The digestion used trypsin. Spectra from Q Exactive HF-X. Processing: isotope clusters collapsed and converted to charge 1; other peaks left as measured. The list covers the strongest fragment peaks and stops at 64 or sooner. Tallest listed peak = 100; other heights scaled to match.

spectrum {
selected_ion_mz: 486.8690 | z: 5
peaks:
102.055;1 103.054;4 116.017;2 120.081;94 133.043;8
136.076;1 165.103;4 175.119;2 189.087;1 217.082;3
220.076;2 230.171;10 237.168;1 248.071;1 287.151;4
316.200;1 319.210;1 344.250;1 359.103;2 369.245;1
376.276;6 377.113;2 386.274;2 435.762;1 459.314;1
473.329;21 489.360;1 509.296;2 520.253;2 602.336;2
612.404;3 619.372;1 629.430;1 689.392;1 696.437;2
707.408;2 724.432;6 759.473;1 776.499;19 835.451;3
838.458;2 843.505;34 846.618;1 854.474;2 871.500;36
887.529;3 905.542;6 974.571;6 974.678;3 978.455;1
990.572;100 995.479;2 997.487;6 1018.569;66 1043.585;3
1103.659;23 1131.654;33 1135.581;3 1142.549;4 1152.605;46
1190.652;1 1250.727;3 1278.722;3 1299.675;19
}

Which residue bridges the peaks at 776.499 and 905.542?
For a gap of 129.043, the match is glutamate (E), with residue mass 129.043.

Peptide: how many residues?
16 residues in total.

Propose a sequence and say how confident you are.
[+229.1629]-RPPSGFFLFC[+57.0215]SEFRPK[+229.1629] - 0.99

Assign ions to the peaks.
376.276: y_1 +K[+229.1629], 473.329: y_2 +P, 237.168: y_2^2, 629.430: y_3 +R, 776.499: y_4 +F, 905.542: y_5 +E, 1152.605: y_7 +C[+57.0215]S, 1299.675: y_8 +F, 386.274: b_1 +[+229.1629]-R, 724.432: b_5, 871.500: b_6 +F, 1018.569: b_7 +F, 1131.654: b_8 +L, 1278.722: b_9 +F, 612.404: y_3-NH3, 759.473: y_4-NH3, 887.529: y_5-H2O, 974.571: y_6-H2O, 1135.581: y_7-NH3, 707.408: b_5-NH3, 854.474: b_6-NH3, 696.437: a_5, 843.505: a_6, 990.572: a_7, 1103.659: a_8, 1250.727: a_9, 189.087: internal-SE-CO, 217.082: internal-SE, 220.076: internal-C[+57.0215]S-CO, 248.071: internal-C[+57.0215]S, 359.103: internal-C[+57.0215]SE-H2O, 377.113: internal-C[+57.0215]SE, 520.253: internal-SEFR, 102.055: imm(E), 120.081: imm(F), 133.043: imm(C(cam)), 230.171: whole tag

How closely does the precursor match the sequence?
The mass error is +0.1 ppm, as the calculated m/z is 486.8690.

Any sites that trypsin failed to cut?
None present.